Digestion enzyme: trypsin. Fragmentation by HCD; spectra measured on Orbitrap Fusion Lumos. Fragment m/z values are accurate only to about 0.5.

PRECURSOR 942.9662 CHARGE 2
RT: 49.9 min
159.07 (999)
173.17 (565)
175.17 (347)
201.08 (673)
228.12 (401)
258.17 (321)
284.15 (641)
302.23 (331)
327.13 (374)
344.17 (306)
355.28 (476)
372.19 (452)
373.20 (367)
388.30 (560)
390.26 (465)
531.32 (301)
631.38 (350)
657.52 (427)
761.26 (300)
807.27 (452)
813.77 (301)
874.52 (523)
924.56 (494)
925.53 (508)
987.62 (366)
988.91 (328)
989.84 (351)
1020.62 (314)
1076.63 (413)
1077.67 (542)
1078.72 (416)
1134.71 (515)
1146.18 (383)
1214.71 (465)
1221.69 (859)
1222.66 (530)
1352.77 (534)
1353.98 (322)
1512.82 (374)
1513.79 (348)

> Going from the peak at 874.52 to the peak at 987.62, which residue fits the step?
A residue mass of 113.08, that of leucine or isoleucine (L/I), matches the observed gap of 113.10.

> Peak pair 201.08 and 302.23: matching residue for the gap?
Taking the difference yields 101.15, in agreement with threonine (T), residue mass 101.05.

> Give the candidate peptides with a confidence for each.
SLTAC[Carbamidomethyl]MSFINEGADLKK (high)

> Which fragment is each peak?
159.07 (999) unknown
173.17 (565) a2
175.17 (347) unknown
201.08 (673) b2
228.12 (401) unknown
258.17 (321) unknown
284.15 (641) b3-H2O
302.23 (331) b3
327.13 (374) unknown
344.17 (306) unknown
355.28 (476) b4-H2O
372.19 (452) unknown
373.20 (367) unknown
388.30 (560) y3
390.26 (465) unknown
531.32 (301) unknown
631.38 (350) y6
657.52 (427) unknown
761.26 (300) unknown
807.27 (452) unknown
813.77 (301) unknown
874.52 (523) y8
924.56 (494) unknown
925.53 (508) unknown
987.62 (366) y9
988.91 (328) unknown
989.84 (351) unknown
1020.62 (314) unknown
1076.63 (413) unknown
1077.67 (542) unknown
1078.72 (416) unknown
1134.71 (515) y10
1146.18 (383) unknown
1214.71 (465) unknown
1221.69 (859) y11
1222.66 (530) y11 13C
1352.77 (534) y12
1353.98 (322) unknown
1512.82 (374) y13
1513.79 (348) y13 13C